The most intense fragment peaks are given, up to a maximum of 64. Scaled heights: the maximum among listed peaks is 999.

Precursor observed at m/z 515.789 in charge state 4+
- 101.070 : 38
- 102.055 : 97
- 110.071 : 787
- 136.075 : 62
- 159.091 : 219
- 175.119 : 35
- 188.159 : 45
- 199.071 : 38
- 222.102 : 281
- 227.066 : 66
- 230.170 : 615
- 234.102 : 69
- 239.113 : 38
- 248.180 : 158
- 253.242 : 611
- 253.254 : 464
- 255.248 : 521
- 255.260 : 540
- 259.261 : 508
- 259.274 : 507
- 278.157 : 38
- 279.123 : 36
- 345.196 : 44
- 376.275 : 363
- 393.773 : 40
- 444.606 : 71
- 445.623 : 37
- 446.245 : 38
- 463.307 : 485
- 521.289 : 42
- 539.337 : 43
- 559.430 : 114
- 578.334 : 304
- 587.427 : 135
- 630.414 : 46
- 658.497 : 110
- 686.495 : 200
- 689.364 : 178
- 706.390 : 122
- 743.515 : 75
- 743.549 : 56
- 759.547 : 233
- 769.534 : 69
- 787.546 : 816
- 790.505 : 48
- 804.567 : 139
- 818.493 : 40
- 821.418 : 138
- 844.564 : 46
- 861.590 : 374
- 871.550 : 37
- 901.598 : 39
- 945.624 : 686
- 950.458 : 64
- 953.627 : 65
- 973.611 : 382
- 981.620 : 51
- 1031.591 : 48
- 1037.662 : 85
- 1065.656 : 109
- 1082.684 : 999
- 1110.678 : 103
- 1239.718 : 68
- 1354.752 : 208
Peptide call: [TMT6plex]-K[TMT6plex]VTWHEDQDSK[TMT6plex] (confidence 99%)
Molecular formula: C83[13C]12H149N20[15N]3O27 | Explained intensity: 49% | Cleavages seen: 9 of 10 | Taxon: Mytilus galloprovincialis | Neutral mass: 2059.127 Da
Annotated peaks:
101.070  imm(Q)
102.055  imm(E)
110.071  imm(H)
159.091  imm(W)
230.170  cleaved tag
376.275  y1
463.307  y2
559.430  a1
578.334  y3
587.427  b1
658.497  a2
686.495  b2
689.364  y4-NH3
706.390  y4
759.547  a3
769.534  b3-H2O
787.546  b3
821.418  y5
950.458  y6
1082.684  a5
1110.678  b5
1239.718  b6
1354.752  b7

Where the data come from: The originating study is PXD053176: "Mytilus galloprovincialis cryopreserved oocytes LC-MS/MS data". In terms of species, the sample is from Mytilus galloprovincialis. Recorded for this sample: material: oocytes; multiplexed conditions: seawater control, DMSO 1.5 M, ethylene glycol 1.5 M, each cryoprotectant with flash freezing or monitored slow freezing; fraction: 5. Proteins were digested with trypsin. Spectrometer: LTQ Orbitrap Elite.